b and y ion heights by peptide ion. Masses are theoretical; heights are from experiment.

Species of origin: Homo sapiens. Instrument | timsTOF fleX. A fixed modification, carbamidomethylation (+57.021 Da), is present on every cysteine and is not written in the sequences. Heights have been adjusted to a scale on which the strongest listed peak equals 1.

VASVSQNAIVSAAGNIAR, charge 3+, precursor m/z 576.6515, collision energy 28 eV
m/z: 359.24 Int.: 0.14 (y3); m/z: 444.25 Int.: 0.42 (b5); m/z: 473.28 Int.: 0.35 (y4); m/z: 530.30 Int.: 0.40 (y5); m/z: 572.30 Int.: 0.42 (b6)
m/z: 601.34 Int.: 0.81 (y6); m/z: 672.38 Int.: 0.47 (y7); m/z: 686.35 Int.: 0.62 (b7); m/z: 686.37 Int.: 0.14 (y14(2+)); m/z: 757.38 Int.: 1.00 (b8)
m/z: 759.41 Int.: 0.60 (y8); m/z: 858.48 Int.: 0.65 (y9); m/z: 870.47 Int.: 0.15 (b9); m/z: 971.56 Int.: 0.15 (y10)

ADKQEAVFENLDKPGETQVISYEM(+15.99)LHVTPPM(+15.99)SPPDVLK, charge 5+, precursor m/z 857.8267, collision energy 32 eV
m/z: 500.26 Int.: 0.27 (y9(2+)); m/z: 509.75 Int.: 0.35 (b9(2+)); m/z: 548.79 Int.: 1.00 (y10(2+)); m/z: 566.77 Int.: 0.33 (b10(2+)); m/z: 572.27 Int.: 0.21 (b5)
m/z: 623.31 Int.: 0.43 (b11(2+)); m/z: 643.30 Int.: 0.54 (b6); m/z: 668.40 Int.: 0.20 (y6); m/z: 717.38 Int.: 0.50 (y13(2+)); m/z: 742.37 Int.: 0.31 (b7)
m/z: 755.43 Int.: 0.51 (y7); m/z: 773.92 Int.: 0.41 (y14(2+)); m/z: 847.44 Int.: 0.50 (y15(2+)); m/z: 886.43 Int.: 0.31 (b16(2+)); m/z: 889.44 Int.: 0.06 (b8)
m/z: 902.47 Int.: 0.13 (y8); m/z: 936.95 Int.: 0.33 (b17(2+)); m/z: 993.49 Int.: 0.34 (y17(2+)); m/z: 999.52 Int.: 0.21 (y9); m/z: 1000.98 Int.: 0.31 (b18(2+))
m/z: 1018.48 Int.: 0.23 (b9); m/z: 1037.01 Int.: 0.30 (y18(2+)); m/z: 1050.52 Int.: 0.29 (b19(2+)); m/z: 1093.55 Int.: 0.34 (y19(2+)); m/z: 1096.57 Int.: 0.06 (y10)
m/z: 1107.06 Int.: 0.25 (b20(2+)); m/z: 1132.53 Int.: 0.13 (b10); m/z: 1143.08 Int.: 0.37 (y20(2+)); m/z: 1150.57 Int.: 0.23 (b21(2+)); m/z: 1197.62 Int.: 0.11 (y11)
m/z: 1207.11 Int.: 0.31 (y21(2+))

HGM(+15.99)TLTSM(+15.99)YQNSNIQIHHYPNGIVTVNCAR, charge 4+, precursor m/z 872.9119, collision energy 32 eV
m/z: 556.25 Int.: 0.93 (b5); m/z: 600.81 Int.: 1.00 (y11(2+)); m/z: 648.77 Int.: 0.66 (b11(2+)); m/z: 819.40 Int.: 0.34 (y14(2+)); m/z: 819.41 Int.: 0.49 (y7)
m/z: 875.94 Int.: 0.12 (y15(2+)); m/z: 891.37 Int.: 0.43 (b8); m/z: 932.50 Int.: 0.54 (y8); m/z: 989.52 Int.: 0.26 (y9); m/z: 1054.43 Int.: 0.23 (b9)
m/z: 1097.05 Int.: 0.41 (y19(2+)); m/z: 1145.01 Int.: 0.23 (b19(2+))

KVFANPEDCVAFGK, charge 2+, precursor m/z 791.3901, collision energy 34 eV
m/z: 351.20 Int.: 0.29 (y3); m/z: 375.24 Int.: 0.78 (b3); m/z: 446.28 Int.: 0.92 (b4); m/z: 560.32 Int.: 0.17 (b5); m/z: 657.37 Int.: 0.65 (b6)
m/z: 681.34 Int.: 0.52 (y6); m/z: 786.41 Int.: 0.40 (b7); m/z: 901.44 Int.: 0.63 (b8); m/z: 925.41 Int.: 0.29 (y8); m/z: 1022.46 Int.: 0.29 (y9)
m/z: 1136.50 Int.: 0.28 (y10); m/z: 1160.54 Int.: 0.15 (b10); m/z: 1207.54 Int.: 1.00 (y11); m/z: 1354.61 Int.: 0.62 (y12); m/z: 1378.65 Int.: 0.14 (b12)
m/z: 1453.68 Int.: 0.48 (y13)

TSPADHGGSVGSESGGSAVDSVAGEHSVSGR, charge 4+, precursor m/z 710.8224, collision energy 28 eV
m/z: 418.24 Int.: 0.39 (y4); m/z: 450.22 Int.: 0.19 (y9(2+)); m/z: 455.21 Int.: 0.61 (b10(2+)); m/z: 472.20 Int.: 0.94 (b5); m/z: 543.27 Int.: 0.08 (y11(2+))
m/z: 591.75 Int.: 0.53 (b13(2+)); m/z: 600.78 Int.: 0.91 (y12(2+)); m/z: 635.27 Int.: 0.18 (b14(2+)); m/z: 650.32 Int.: 0.53 (y13(2+)); m/z: 685.84 Int.: 0.81 (y14(2+))
m/z: 692.29 Int.: 0.19 (b16(2+)); m/z: 723.31 Int.: 0.31 (b8); m/z: 729.35 Int.: 0.55 (y15(2+)); m/z: 757.86 Int.: 0.72 (y16(2+)); m/z: 771.33 Int.: 0.66 (b18(2+))
m/z: 786.37 Int.: 0.68 (y17(2+)); m/z: 810.34 Int.: 0.44 (b9); m/z: 820.86 Int.: 0.58 (b19(2+)); m/z: 828.40 Int.: 0.41 (y8); m/z: 829.89 Int.: 1.00 (y18(2+))
m/z: 899.43 Int.: 0.53 (y9); m/z: 937.93 Int.: 0.47 (y20(2+)); m/z: 966.43 Int.: 0.44 (b11); m/z: 966.44 Int.: 0.57 (y21(2+)); m/z: 1200.56 Int.: 0.33 (y12)
m/z: 1370.67 Int.: 0.16 (y14)

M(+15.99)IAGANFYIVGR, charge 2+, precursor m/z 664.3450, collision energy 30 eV
m/z: 261.13 Int.: 0.94 (b2); m/z: 444.29 Int.: 0.60 (y4); m/z: 460.22 Int.: 1.00 (b5); m/z: 607.36 Int.: 0.83 (y5); m/z: 754.42 Int.: 0.63 (y6)
m/z: 868.47 Int.: 0.60 (y7); m/z: 939.50 Int.: 0.72 (y8); m/z: 996.53 Int.: 0.94 (y9); m/z: 997.48 Int.: 0.14 (b9); m/z: 1067.56 Int.: 0.35 (y10)
m/z: 1180.65 Int.: 0.35 (y11)

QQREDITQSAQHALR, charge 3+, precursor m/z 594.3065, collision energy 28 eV
m/z: 359.24 Int.: 0.58 (y3); m/z: 455.75 Int.: 0.80 (y8(2+)); m/z: 496.30 Int.: 0.48 (y4); m/z: 506.27 Int.: 0.68 (y9(2+)); m/z: 624.36 Int.: 0.63 (y5)
m/z: 657.30 Int.: 0.35 (b5); m/z: 695.39 Int.: 0.77 (y6); m/z: 711.84 Int.: 1.00 (b12(2+)); m/z: 770.38 Int.: 0.21 (b6); m/z: 782.43 Int.: 0.29 (y7)
m/z: 871.43 Int.: 0.40 (b7); m/z: 910.49 Int.: 0.21 (y8); m/z: 999.49 Int.: 0.08 (b8); m/z: 1011.53 Int.: 0.37 (y9); m/z: 1157.55 Int.: 0.35 (b10)